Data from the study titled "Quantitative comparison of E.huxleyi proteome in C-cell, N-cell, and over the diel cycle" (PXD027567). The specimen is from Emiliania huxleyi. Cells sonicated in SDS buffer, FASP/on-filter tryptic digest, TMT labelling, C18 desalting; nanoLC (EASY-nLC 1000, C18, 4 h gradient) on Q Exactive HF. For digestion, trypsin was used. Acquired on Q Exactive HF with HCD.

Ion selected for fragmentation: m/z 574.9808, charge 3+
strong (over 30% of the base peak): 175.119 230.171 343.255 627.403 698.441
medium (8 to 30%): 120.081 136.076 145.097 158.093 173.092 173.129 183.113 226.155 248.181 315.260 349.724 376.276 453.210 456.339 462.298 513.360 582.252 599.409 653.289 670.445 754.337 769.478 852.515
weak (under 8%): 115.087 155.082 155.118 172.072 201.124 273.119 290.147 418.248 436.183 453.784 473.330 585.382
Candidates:
1. [+229.1629]-LLGNAATVTAEYDR - 99%
Precursor error: +3.2 ppm
Explained intensity: 86%
Backbone bonds with an ion: 12 of 13
From protein: Pseudouridine synthase RsuA/RluA-like domain-containing protein (EMIHUDRAFT_454260, R1DY36)
Residues: 312-325
Fragment ions: 136.076 (Imm-Y) | 145.097 (int AT-CO) | 155.082 (int AT-H2O) | 158.093 (y1-NH3) | 172.072 (int GN) | 173.092 (int AT) | 173.129 (int TV-CO) | 175.119 (y1) | 183.113 (int TV-H2O) | 201.124 (int TV) | 230.171 (whole tag) | 273.119 (y2-NH3) | 290.147 (y2) | 315.260 (a1) | 343.255 (b1) | 436.183 (y3-NH3) | 453.210 (y3) | 456.339 (b2) | 513.360 (b3) | 582.252 (y4) | 599.409 (a4) | 627.403 (b4) | 653.289 (y5) | 670.445 (a5) | 698.441 (b5) | 754.337 (y6) | 769.478 (b6) | 852.515 (b7-H2O)